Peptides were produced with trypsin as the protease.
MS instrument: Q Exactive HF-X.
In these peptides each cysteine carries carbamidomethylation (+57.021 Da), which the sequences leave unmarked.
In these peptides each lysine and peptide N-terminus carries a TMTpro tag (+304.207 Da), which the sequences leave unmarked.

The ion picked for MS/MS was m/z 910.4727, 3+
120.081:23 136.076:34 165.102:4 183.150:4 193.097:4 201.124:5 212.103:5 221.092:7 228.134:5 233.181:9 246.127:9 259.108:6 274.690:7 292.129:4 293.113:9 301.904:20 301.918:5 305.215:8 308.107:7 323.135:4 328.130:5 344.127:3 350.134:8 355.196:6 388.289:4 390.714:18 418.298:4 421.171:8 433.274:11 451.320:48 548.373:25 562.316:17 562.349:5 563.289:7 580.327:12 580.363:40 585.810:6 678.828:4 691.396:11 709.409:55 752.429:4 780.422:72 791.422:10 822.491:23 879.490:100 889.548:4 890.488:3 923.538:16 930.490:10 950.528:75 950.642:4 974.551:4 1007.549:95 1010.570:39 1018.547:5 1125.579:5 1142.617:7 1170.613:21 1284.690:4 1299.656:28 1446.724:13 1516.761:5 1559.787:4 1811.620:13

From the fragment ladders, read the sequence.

The precursor at m/z 910.4727, charge 3+, has a neutral mass of 2728.396 Da.

Take water plus a proton (19.018) as the start and read the y series from the C-terminus:
y1 451.320: +432.302 = K(+304.21)
y2 580.363: +129.043 = E
y3 709.409: +129.046 = E
y4 822.491: +113.082 = L/I
y5 923.538: +101.047 = T
y6 1010.570: +87.032 = S
y 1559.787: +549.217 = an open gap
Final y -> MH+: 1169.62 = an open gap

Reading from the N-terminal end, the b series starts at a proton (1.007):
b1 433.274: +432.267 = Q with the terminal +304.21
b2 562.316: +129.042 = E
b4 780.422: +218.106 = a gap, perhaps A + F
b5 879.490: +99.068 = V
b6 950.528: +71.038 = A
b7 1007.549: +57.021 = G
b8 1170.613: +163.064 = Y
b9 1299.656: +129.043 = E
b10 1446.724: +147.068 = F

Joining the ladders at b 1446.724 and y 1010.570: 273.12 = a gap, perhaps C(+57.02) + L/I, or S + W

Result: QE(218.106 Da)VAGYEF(273.12 Da)STLEEK, incomplete where a mass is shown. Read L as L or I.

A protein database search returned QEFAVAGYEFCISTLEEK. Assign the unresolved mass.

218.106: FA, 218.106 by calculation
273.12: C[+57.0215]I, 273.115 by calculation
Its calculated mass is 2728.392 Da, and the precursor gives 2728.396.

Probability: 99%
Annotated peaks: {"immonium F": 120.081, "immonium Y": 136.076, "int. GY-CO": 193.097, "int. IS": 201.124, "int. GY": 221.092, "int. VAG": 228.134, "int. AGY": 292.129, "int. YE": 293.113, "cleaved tag": 305.215, "int. FC": 308.107, "int. GYE": 350.134, "int. AGYE": 421.171, "b1": 433.274, "y1": 451.320, "b2": 562.316, "y2-H2O": 562.349, "y2": 580.363, "y3-H2O": 691.396, "y3": 709.409, "a4": 752.429, "b4": 780.422, "y4": 822.491, "b5": 879.490, "y5": 923.538, "b6": 950.528, "b7": 1007.549, "y6": 1010.570, "a8": 1142.617, "b8": 1170.613, "b9": 1299.656, "b10": 1446.724, "y10": 1559.787}